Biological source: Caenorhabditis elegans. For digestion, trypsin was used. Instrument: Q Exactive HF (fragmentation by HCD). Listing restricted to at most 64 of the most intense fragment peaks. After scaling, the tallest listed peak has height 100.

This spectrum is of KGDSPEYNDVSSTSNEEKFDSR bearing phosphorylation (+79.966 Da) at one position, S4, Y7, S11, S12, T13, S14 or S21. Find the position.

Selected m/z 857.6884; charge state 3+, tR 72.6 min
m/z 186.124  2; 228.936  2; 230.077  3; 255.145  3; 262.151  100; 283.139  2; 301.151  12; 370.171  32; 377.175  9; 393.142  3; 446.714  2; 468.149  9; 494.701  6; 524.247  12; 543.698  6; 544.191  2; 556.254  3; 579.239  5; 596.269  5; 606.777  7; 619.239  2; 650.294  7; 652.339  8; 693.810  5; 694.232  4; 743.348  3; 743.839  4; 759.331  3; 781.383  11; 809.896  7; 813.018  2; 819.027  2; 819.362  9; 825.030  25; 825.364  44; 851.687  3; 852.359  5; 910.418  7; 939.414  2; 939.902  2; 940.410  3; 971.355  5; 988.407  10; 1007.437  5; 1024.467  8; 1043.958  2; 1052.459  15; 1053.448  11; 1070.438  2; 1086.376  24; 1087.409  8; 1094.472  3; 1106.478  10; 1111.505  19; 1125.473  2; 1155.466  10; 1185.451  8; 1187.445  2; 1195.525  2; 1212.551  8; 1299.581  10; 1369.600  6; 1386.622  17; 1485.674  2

The position is S4, as in KGDS[+79.9663]PEYNDVSSTSNEEKFDSR. The ion evidence from b4 at 468.149, y16++ at 939.414 and y18++ at 1052.459 matches a modified S4 and not a modification on Y7. S4, not S11, is consistent with y18++ at 1052.459, b9 at 1086.376 and y12 at 1386.622. With the modification on S4 there is a fit to y18++ at 1052.459, b9 at 1086.376 and y12 at 1386.622; with it on S12 there is not.

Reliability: 99%
Peak identities: 262.151 [y2] | 825.364 [prec-H3PO4+++ iso1] | 370.171 [b4-H3PO4] | 825.030 [prec-H3PO4+++] | 1086.376 [b9] | 1111.505 [y9] | 1386.622 [y12] | 1052.459 [y18++] | 301.151 [b3] | 524.247 [y4] | 781.383 [y6] | 1106.478 [b20-H3PO4++] | 1155.466 [b20++] | 988.407 [b9-H3PO4] | 1299.581 [y11] | 377.175 [y3] | 468.149 [b4] | 1212.551 [y10] | 652.339 [y5] | 1024.467 [y8] | 1185.451 [b10] | 650.294 [y11++] | 910.418 [y7] | 606.777 [y10++] | 1369.600 [y12-NH3] | 494.701 [b9-H3PO4++] | 543.698 [b9++] | 693.810 [y12++] | 596.269 [b6-H3PO4] | 971.355 [b8] | 1007.437 [y8-NH3] | 556.254 [y9++] | 851.687 [prec-H2O+++] | 759.331 [b7-H3PO4] | 230.077 [int(ND)] | 1094.472 [y9-NH3] | 743.348 [y13++] | 393.142 [int(YND)] | 619.239 [int(PEYND)] | 186.124 [b2] | 1043.958 [y18-NH3++] | 1485.674 [y13] | 446.714 [y7-H2O++] | 939.414 [y16++] | 283.139 [b3-H2O] | 1195.525 [y10-NH3]